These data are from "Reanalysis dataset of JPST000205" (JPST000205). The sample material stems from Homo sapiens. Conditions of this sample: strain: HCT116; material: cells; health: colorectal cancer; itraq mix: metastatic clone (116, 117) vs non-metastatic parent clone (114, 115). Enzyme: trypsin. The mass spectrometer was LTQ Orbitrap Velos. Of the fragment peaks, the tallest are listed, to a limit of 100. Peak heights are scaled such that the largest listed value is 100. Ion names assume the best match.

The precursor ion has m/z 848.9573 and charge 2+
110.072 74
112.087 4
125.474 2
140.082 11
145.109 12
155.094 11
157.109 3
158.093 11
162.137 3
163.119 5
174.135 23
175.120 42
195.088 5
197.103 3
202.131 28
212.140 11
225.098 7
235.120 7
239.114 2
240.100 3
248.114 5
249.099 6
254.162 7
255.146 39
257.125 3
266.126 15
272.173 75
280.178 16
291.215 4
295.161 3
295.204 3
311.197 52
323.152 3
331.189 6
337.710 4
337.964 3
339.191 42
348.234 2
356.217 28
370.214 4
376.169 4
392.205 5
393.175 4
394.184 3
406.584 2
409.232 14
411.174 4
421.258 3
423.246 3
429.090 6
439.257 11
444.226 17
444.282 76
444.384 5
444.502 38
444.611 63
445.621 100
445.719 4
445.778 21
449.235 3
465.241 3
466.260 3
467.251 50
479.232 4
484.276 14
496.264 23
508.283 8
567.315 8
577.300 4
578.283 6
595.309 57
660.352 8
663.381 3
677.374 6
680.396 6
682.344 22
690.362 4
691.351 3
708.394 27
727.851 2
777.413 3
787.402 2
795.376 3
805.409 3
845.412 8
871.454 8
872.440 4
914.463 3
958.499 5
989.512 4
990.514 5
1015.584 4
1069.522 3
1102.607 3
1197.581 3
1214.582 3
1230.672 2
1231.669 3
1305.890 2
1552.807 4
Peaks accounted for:
175.120 y1
272.173 y2
1102.607 y8
1230.672 y9
339.191 b2
467.251 b3
595.309 b4
157.109 y1-18
158.093 y1-17
254.162 y2-18
255.146 y2-17
449.235 b3-18
577.300 b4-18
578.283 b4-17
311.197 a2
439.257 a3
567.315 a4
110.072 H immonium
112.087 R-17 immonium
145.109 tag ion
1231.669 y9 13C
Match: [iTRAQ4plex]-HGQQC[Carbamidomethyl]LK[iTRAQ4plex]MPGPR
How sure: 0.50
Other contenders: [iTRAQ4plex]-HGQQLC[Carbamidomethyl]K[iTRAQ4plex]MPGPR (0.35)
Neutral mass: 1695.900 Da